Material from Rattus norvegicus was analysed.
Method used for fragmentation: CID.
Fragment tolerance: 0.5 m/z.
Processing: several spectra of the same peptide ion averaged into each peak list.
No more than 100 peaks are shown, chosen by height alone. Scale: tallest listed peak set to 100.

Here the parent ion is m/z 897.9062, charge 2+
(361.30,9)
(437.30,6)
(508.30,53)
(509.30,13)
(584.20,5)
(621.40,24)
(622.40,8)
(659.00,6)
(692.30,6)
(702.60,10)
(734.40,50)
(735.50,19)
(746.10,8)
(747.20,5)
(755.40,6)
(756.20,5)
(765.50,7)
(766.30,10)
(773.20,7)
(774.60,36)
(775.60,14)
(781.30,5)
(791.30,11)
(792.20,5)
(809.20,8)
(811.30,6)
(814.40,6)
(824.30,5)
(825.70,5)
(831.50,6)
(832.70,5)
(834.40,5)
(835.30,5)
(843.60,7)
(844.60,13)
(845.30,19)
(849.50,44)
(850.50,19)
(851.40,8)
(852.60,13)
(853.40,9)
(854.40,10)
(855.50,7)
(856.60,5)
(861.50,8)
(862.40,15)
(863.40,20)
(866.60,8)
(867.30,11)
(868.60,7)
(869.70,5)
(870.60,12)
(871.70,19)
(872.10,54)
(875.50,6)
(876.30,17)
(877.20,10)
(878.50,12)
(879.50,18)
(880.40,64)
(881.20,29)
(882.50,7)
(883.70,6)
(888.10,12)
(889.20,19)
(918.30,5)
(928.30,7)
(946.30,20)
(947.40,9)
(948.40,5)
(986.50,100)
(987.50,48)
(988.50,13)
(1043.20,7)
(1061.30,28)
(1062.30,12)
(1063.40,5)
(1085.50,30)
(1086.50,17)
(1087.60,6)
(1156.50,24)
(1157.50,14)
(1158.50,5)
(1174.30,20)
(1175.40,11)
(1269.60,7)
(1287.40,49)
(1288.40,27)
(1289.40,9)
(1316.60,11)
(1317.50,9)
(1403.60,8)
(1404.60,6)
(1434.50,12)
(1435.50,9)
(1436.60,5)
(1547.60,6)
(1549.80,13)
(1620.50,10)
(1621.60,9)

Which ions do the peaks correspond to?
361.30: y2, 508.30: y3, 509.30: y3 isotope, 621.40: y4, 622.40: y4 isotope, 659.00: y10(2+), 692.30: b7-H2O, 702.60: y11(2+), 734.40: y5, 735.50: y5 isotope, 746.10: y12(2+), 774.60: y13(2+), 781.30: a8, 791.30: b8-H2O, 792.20: b8-H2O isotope, 809.20: b8, 831.50: y6-H2O, 849.50: y6, 850.50: y6 isotope, 854.40: y14(2+), 889.20: p-H2O(2+), 918.30: a9, 928.30: b9-H2O, 946.30: b9, 947.40: b9 isotope, 986.50: y7, 987.50: y7 isotope, 1043.20: b10-H2O, 1061.30: b10, 1062.30: b10 isotope, 1085.50: y8, 1086.50: y8 isotope, 1156.50: y9 or b11-H2O, 1174.30: b11, 1175.40: b11 isotope, 1269.60: b12-H2O, 1287.40: b12, 1288.40: b12 isotope, 1316.60: y10, 1317.50: y10 isotope, 1403.60: y11, 1404.60: y11 isotope, 1434.50: b13, 1435.50: b13 isotope, 1547.60: y13, 1620.50: b14, 1621.60: b14 isotope

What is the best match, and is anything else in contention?
1. SC(+57.02)GSSC(+57.02)AVHDLIFWR (99%)

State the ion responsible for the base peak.
The peak at m/z 986.50 belongs to y7, i.e. the last 7 residues (HDLIFWR), charge 1+.

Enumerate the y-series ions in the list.
y2, y3, y4, y5, y6, y7, y8, y10, y11, y12, y13 and y14.

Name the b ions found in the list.
b8, b9, b10, b11, b12, b13 and b14.

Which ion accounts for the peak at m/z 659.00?
For m/z 659.00, the assignment is y10(2+): the last 10 residues (CAVHDLIFWR), charge 2+.